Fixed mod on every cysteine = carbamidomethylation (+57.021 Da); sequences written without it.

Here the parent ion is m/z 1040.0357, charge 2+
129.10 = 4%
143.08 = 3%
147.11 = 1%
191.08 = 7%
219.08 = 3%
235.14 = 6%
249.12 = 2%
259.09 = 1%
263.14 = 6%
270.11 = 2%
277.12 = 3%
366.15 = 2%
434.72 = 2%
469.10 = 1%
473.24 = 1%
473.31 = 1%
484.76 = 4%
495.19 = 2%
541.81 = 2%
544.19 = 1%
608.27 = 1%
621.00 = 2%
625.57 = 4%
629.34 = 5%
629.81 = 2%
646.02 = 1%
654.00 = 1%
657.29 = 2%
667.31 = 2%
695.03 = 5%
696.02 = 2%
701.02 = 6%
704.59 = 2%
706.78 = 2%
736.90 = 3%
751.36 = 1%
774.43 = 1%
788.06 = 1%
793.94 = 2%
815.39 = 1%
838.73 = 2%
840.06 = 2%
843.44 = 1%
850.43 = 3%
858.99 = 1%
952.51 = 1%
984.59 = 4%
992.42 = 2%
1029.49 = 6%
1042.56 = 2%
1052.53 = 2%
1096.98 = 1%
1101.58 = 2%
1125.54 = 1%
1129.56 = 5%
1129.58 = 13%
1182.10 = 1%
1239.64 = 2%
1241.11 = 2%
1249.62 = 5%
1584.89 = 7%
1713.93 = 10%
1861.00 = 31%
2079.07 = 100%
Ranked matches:
#1 SMFELTIKPEDSDIVLNK - 90%
Modifications: none | Formula: C92H151N21O31S | Calculated mass: 2078.0606 Da | Explained intensity: 60% | Bond coverage: 8 of 17 | Species: Cuniculiplasma divulgatum | Measured neutral mass: 2078.057 Da
Annotation:
ion	m/z
y(1) +K	147.11
y(4) +VLN	473.31
y(10)	1129.58
y(11)++ +K	629.34
y(14) +LTI	1584.89
y(15) +E	1713.93
y(16) +F	1861.00
b(2) +SM	219.08
b(3) +F	366.15
b(4) +E	495.19
b(5) +L	608.27
y(11)-H2O	1239.64
a(2)	191.08
parent	2079.07
internal PEDSD	544.19

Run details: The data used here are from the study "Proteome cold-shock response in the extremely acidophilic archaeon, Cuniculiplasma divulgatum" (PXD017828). This one is from Cuniculiplasma divulgatum. Sample conditions: strain: S5 (JCM 30642T); material: cells; medium: modified DSMZ medium 88. Cleavage enzyme: trypsin.